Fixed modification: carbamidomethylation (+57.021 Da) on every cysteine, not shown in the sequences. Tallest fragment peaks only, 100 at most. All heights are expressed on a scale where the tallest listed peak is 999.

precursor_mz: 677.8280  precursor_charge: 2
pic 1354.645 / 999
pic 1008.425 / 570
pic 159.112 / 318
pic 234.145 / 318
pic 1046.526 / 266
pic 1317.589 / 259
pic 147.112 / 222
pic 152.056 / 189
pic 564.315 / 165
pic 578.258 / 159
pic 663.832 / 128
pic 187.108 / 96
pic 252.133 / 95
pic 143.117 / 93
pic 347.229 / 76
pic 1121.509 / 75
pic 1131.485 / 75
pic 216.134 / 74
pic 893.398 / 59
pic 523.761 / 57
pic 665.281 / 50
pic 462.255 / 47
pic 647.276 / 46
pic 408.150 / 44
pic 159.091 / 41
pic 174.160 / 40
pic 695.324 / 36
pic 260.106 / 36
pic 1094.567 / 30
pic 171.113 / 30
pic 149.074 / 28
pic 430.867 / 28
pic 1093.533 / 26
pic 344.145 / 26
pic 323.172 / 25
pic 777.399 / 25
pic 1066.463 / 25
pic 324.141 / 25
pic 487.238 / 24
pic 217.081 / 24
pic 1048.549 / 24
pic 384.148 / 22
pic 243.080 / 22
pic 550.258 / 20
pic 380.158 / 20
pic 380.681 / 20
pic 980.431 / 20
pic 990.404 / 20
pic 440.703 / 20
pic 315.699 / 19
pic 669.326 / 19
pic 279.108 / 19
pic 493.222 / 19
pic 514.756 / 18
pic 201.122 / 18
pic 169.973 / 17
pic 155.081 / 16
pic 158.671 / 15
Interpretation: NHSFFLM(ox)DISK (prob. 0.85)
Mods: oxidation on M7; Chemical formula: C61H91N15O18S; Calculated mass: 1353.6387 Da; Share of listed intensity explained: 47%; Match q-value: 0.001; Protein: ADP-ribosyl cyclase/cyclic ADP-ribose hydrolase (CELE_Y17D7C.2, O62408); Residues: 193-203; Order taken from the database: N1-M7
What each peak is: y1 147.112; y2-H2O 216.134; y2 234.145; y3 347.229; y4 462.255; b7 893.398; a8 980.431; b8-H2O 990.404; b8 1008.425; b9 1121.509; p 1354.645

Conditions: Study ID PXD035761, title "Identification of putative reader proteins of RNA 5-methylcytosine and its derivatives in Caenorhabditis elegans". The biological source of the sample is Caenorhabditis elegans. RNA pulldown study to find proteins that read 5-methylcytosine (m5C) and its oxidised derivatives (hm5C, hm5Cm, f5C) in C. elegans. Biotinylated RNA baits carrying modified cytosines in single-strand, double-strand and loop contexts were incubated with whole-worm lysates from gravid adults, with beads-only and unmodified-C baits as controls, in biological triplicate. Sample conditions: material: whole worm lysate, RNA bait pulldown; time: gravid adult; medium: NGM plates with E. coli HB101. For digestion, trypsin was used. Instrument of acquisition: Q Exactive. Fragment peaks have been charge-reduced to 1+ wherever their charge could be determined.